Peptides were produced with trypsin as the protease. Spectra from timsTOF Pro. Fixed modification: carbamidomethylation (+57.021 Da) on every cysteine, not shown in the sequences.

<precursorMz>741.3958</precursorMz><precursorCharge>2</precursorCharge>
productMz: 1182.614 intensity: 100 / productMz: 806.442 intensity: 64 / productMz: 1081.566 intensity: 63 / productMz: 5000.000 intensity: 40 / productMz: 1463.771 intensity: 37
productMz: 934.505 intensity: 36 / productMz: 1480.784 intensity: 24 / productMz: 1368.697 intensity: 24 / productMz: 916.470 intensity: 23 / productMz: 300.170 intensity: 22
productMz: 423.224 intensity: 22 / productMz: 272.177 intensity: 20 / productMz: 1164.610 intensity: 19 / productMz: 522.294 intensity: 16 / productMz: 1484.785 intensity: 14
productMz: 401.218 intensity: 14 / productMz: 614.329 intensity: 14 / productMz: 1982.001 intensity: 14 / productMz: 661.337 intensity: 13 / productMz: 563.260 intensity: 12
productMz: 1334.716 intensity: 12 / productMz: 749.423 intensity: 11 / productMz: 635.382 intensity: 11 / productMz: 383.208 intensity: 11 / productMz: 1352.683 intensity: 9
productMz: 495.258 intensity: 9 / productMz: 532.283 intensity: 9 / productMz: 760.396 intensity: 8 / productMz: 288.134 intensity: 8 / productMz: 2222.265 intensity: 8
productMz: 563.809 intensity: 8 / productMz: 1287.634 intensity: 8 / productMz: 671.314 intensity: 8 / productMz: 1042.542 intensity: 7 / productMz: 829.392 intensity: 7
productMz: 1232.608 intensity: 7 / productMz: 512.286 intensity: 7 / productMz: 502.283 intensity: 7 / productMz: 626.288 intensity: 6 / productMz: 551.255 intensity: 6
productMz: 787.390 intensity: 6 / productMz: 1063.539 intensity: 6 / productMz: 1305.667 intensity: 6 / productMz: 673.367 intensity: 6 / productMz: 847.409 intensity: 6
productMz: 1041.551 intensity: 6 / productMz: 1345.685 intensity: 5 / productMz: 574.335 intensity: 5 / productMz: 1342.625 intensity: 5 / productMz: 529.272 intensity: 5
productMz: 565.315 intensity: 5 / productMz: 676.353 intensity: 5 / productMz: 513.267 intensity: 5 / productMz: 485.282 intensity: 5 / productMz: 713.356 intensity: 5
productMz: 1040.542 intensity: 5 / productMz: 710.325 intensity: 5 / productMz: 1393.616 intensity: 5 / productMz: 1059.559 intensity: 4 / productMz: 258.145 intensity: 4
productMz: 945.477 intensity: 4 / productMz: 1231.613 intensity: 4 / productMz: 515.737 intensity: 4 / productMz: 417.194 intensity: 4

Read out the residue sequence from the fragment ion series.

Converting the precursor at m/z 741.3958 (2+) to neutral mass gives 1480.777 Da.

For the y series, read from the C-terminus and start from water plus a proton (19.018):
y 423.224: +404.206 = an unread stretch
y 522.294: +99.070 = V
y 635.382: +113.088 = L/I
y 749.423: +114.041 = N
y 806.442: +57.019 = G
y 934.505: +128.063 = Q
y 1081.566: +147.061 = F
y 1182.614: +101.048 = T
y 1368.697: +186.083 = W
From the final y ion to the full peptide (MH+): 113.09 = L/I

Stepping through the b ions from the N-terminus, beginning from a proton (1.007):
b2 300.170: +299.163 = tentatively L/I + W, order unknown
b3 401.218: +101.048 = T
b5 676.353: +275.135 = tentatively F + Q, or K + M(+15.99), order unknown
b7 847.409: +171.056 = tentatively G + N, order unknown
b9 1059.559: +212.150 = tentatively L/I + V, order unknown
Remainder from the last b ion to MH+ minus water: 404.21 = an unread stretch

These steps get as far as LWTFQGNLV{404.206}, leaving the gaps open. L is written for L/I.

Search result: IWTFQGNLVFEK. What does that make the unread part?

The gap of 404.206 is FEK, calculated 404.206.
Total: 1480.771 Da calculated, 1480.777 Da from the precursor.

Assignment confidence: very strong, 99%
Identified fragments: 423.224 is y3 +FEK, 522.294 is y4 +V, 635.382 is y5 +L, 749.423 is y6 +N, 806.442 is y7 +G, 934.505 is y8 +Q, 1081.566 is y9 +F, 1182.614 is y10 +T, 1368.697 is y11 +W, 300.170 is b2 +IW, 401.218 is b3 +T, 676.353 is b5 +FQ, 847.409 is b7 +GN, 1059.559 is b9 +LV, 258.145 is y2-H2O, 532.283 is y9-H2O^2, 1164.610 is y10-H2O, 383.208 is b3-H2O, 829.392 is b7-H2O, 1041.551 is b9-H2O, 1042.542 is b9-NH3, 272.177 is a2, 288.134 is WT internal, 563.260 is WTFQ internal